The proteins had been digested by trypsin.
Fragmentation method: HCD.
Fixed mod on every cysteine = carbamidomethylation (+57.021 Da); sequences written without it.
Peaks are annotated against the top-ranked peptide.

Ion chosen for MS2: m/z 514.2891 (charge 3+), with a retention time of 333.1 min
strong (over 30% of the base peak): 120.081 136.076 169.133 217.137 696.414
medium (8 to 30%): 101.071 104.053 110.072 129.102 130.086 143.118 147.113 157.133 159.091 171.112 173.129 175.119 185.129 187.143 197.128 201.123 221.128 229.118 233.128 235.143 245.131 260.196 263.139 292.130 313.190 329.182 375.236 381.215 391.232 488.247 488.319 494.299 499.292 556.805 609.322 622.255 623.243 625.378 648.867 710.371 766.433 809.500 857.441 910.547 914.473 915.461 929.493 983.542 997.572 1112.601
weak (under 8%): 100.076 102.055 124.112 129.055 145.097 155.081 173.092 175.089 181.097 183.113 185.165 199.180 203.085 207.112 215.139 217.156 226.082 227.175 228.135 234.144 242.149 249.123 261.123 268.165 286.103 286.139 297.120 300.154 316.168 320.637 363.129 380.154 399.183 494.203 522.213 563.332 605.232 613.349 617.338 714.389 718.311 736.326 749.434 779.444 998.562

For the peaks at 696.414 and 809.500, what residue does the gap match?
Observed difference: 113.086. Matching residue: leucine or isoleucine (L/I). Residue mass: 113.084.

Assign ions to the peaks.
175.119 (y1+); 375.236 (y3+); 488.319 (y4+); 625.378 (y5+); 313.190 (y5++); 696.414 (y6+); 809.500 (y7+); 910.547 (y8+); 997.572 (y9+); 499.292 (y9++); 1112.601 (y10+); 556.805 (y10++); 613.349 (y11++); 648.867 (y12++); 714.389 (y13++); 245.131 (b2+); 316.168 (b3+); 217.137 (a2+); 300.154 (ALD internal); 104.053 (immonium M); 110.072 (immonium H)

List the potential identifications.
* LMALDSTIAHLSLR	high

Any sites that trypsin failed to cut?
No.